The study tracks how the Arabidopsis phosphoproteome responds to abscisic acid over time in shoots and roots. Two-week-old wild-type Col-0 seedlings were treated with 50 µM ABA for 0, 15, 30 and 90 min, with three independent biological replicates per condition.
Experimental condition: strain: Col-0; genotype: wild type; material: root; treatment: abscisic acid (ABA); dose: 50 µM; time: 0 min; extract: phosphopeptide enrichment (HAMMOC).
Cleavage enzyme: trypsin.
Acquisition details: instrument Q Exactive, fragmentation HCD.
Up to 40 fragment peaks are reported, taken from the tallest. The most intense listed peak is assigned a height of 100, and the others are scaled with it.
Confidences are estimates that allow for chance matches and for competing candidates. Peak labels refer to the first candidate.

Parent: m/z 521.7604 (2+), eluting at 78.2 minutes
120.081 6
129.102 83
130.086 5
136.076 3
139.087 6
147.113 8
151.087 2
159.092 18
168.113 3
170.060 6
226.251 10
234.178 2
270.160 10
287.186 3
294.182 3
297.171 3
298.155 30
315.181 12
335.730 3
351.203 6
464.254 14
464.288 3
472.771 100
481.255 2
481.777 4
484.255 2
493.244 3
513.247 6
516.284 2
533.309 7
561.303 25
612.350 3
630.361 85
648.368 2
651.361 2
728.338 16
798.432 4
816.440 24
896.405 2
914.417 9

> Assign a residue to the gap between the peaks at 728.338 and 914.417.
Subtraction gives 186.079, which matches the residue mass of tryptophan (W) (186.079).

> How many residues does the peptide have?
8 amino acid residues.

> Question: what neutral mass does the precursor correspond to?
1041.506 Da, i.e. (m/z − 1.00728) × 2.

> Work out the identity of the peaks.
147.11 is y1 | 294.18 is y2 | 351.20 is y3 | 464.29 is y4 | 728.34 is y6 | 914.42 is y7 | 315.18 is b2 | 896.41 is b7 | 129.10 is y1-H2O | 130.09 is y1-NH3 | 533.31 is y5-H3PO4 | 630.36 is y6-H3PO4 | 816.44 is y7-H3PO4 | 297.17 is b2-H2O | 298.16 is b2-NH3 | 481.26 is b4-H3PO4 | 651.36 is b6-H3PO4 | 798.43 is b7-H3PO4 | 287.19 is a2 | 472.77 is p-H3PO4^2 | 513.25 is p-NH3^2 | 120.08 is immonium F | 159.09 is immonium W

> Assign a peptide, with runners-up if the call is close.
KWPS[Phospho]LGFK, very strong, 99%

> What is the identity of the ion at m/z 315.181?
That peak, m/z 315.181, is b2: the first 2 residues (KW), charge 1+.

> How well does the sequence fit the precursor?
The deviation from the calculated m/z of 521.7597 is +1.3 ppm.